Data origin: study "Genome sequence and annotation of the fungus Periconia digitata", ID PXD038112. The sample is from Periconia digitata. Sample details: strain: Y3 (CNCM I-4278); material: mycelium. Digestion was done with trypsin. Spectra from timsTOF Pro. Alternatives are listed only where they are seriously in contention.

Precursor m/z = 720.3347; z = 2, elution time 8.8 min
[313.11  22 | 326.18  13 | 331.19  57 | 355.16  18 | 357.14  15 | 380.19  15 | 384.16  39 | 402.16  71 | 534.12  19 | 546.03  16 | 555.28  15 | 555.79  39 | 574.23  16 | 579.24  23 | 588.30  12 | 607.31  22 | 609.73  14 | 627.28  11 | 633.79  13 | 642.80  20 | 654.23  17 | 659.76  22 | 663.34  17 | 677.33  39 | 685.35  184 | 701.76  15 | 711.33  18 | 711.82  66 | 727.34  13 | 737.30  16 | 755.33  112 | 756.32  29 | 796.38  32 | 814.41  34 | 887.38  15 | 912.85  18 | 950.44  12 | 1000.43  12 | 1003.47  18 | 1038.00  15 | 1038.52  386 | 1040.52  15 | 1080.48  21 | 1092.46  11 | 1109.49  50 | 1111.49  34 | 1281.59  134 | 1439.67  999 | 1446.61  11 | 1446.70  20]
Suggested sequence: SAGDAPQQPEQPSK - confident
Chemical formula: C59H94N18O24 | Precursor error: -9.7 ppm | Bonds covered: 7 of 13 | Protein match: Probable aspartate--tRNA ligase, cytoplasmic (PDIGIT_LOCUS10912, A0A9W4UML4) | Location: 70-83 | Taxon: Periconia digitata | Specificity: one end was not made by the enzyme
Identified fragments: precursor (1439.67), y9 (1038.52), y6 (685.35), y12 (1281.59), b8 (755.33), b5 (402.16), precursor-NH3^2 (711.82), y3 (331.19), b11 (1109.49), y7-NH3 (796.38), b4-H2O (313.11), precursor-H2O^2 (711.33), int QPE (355.16), b8-H2O (737.30), y10^2 (555.28), a8 (727.34), y5 (588.30), b7 (627.28), b11-NH3 (1092.46)